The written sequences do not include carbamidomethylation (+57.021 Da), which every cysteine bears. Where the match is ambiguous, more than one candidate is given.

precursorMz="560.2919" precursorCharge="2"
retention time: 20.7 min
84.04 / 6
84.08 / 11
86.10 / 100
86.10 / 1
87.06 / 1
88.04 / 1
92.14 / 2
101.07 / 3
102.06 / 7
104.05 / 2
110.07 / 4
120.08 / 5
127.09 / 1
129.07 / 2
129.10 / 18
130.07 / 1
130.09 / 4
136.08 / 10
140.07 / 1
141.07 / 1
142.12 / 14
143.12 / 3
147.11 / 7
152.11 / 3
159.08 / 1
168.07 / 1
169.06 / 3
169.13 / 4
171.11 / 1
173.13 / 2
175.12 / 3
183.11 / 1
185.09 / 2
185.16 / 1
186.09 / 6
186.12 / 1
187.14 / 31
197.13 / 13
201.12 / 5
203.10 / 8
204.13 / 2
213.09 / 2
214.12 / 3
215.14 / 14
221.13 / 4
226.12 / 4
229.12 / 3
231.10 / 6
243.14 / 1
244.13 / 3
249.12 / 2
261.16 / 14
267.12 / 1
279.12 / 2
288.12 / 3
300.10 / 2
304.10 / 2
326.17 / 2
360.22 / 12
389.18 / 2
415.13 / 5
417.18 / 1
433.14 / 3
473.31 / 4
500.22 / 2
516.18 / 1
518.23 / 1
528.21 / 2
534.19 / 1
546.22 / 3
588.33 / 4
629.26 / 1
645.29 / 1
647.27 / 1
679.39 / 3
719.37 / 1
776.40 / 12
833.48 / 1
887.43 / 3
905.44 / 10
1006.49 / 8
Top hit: ITEGMDIVNK
ID confidence: 0.99
PTMs: none
Chemical formula: C47H82N12O17S
Monoisotopic mass: 1118.5642 Da
Intensity explained: 74%
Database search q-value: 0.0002
Protein: Peptidyl-prolyl cis-trans isomerase (ppiB, C7G6M5)
Protein positions: 127-136
Organism: Roseburia intestinalis
Observed mass: 1118.569 Da
Order taken from the database: none
Marked peaks: Imm-E-18 84.04, Imm-K-17 84.08, Imm-L/I 86.10, Imm-N 87.06, Imm-D 88.04, Imm-E 102.06, Imm-M 104.05, y1-18 129.10, y1-17 130.09, y1 147.11, int(VN-28) 186.12, a2 187.14, b2-18 197.13, int(DI-28) 201.12, int(TE-28) 203.10, int(TE-18) 213.09, int(VN) 214.12, b2 215.14, int(DI) 229.12, int(TE) 231.10, y2-18 243.14, y2-17 244.13, y2 261.16, int(TEG) 288.12, int(GMD) 304.10, b3-18 326.17, y3 360.22, int(GMDI) 417.18, int(EGMD) 433.14, y4 473.31, y5 588.33, b6-18 629.26, b6 647.27, y6 719.37, y7 776.40, y8-18 887.43, y8 905.44, y9 1006.49

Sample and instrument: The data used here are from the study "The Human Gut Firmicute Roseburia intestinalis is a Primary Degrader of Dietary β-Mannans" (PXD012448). The origin of the sample is Roseburia intestinalis L1-82. Experimental condition: strain: L1-82; genome: PRJNA30005; medium: YCFA with 0.5% acetylated galactoglucomannan; time: mid-exponential phase. Proteolysis: trypsin. Peptides were fragmented with HCD and the spectra were recorded on Q Exactive.